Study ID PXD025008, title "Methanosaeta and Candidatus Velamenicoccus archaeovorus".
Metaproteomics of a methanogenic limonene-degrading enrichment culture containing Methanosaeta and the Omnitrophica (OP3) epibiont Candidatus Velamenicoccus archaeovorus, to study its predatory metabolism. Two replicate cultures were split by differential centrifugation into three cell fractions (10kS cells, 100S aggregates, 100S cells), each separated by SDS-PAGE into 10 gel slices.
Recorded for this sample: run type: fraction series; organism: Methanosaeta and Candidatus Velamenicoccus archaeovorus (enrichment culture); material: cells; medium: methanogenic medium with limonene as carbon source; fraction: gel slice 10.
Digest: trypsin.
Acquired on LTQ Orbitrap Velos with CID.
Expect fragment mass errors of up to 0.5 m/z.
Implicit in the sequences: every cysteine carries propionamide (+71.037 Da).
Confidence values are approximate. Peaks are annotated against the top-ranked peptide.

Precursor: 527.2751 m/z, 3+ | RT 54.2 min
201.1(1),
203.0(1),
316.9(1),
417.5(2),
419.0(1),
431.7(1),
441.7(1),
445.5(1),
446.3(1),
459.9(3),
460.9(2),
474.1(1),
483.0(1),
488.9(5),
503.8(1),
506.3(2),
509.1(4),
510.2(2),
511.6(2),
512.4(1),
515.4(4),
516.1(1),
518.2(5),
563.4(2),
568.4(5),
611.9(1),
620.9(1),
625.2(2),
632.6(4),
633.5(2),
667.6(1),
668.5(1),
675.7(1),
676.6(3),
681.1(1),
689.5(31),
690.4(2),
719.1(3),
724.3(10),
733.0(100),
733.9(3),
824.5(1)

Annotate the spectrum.
518.2 [b4]; 568.4 [b9^2]; 689.5 [b11^2]; 724.3 [b12-18^2]; 733.0 [b12^2]

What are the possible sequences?
1) VFRDDKNFLELSP, probability 99%

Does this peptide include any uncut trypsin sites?
No cut occurred after R3 and K6, so the count is 2.

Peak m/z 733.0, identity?
The peak at m/z 733.0 is the ion b12^2, which here means the first 12 residues (VFRDDKNFLELS), charge 2+.

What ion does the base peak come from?
The identity of the m/z 733.0 peak is b12^2: the first 12 residues (VFRDDKNFLELS), charge 2+.